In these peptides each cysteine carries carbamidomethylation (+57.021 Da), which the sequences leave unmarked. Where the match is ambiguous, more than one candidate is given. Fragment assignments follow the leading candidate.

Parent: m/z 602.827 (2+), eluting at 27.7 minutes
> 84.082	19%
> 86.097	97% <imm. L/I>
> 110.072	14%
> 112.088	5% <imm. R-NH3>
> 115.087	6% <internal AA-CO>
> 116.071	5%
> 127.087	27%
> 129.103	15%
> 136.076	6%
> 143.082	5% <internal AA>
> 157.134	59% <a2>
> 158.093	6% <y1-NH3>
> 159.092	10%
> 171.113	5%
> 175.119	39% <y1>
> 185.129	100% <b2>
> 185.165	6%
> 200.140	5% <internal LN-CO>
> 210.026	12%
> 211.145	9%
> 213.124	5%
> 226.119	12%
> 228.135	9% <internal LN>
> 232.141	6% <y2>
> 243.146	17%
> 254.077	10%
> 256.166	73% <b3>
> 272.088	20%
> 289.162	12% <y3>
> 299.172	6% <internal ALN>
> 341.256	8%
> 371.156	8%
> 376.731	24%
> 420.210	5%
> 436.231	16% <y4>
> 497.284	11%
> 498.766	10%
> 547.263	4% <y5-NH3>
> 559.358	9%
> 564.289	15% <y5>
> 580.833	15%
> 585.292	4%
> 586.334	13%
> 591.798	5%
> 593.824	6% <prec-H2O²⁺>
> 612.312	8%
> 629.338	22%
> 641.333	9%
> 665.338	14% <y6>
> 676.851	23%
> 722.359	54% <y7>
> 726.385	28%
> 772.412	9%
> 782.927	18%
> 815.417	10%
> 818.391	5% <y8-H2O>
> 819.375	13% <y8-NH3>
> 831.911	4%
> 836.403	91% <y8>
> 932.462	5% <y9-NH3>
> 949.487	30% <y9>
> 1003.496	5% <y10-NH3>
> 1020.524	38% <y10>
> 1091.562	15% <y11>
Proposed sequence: IAALNGTQFGGR - 99%
Cleavages seen: 11 of 11
Protein's organism: Candidatus Nitrospira
Specificity: one end was not made by the enzyme
Order not shown by the fragments: none

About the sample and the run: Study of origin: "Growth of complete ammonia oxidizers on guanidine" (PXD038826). Sample organism: Candidatus Nitrospira inopinata. Proteomics of the comammox bacterium Nitrospira inopinata grown on guanidine or ammonium as sole substrate. The design compares protein expression between the two substrate treatments, with replicate cultures. The protease used was trypsin. The spectra come from Q Exactive HF, and fragmentation was by HCD.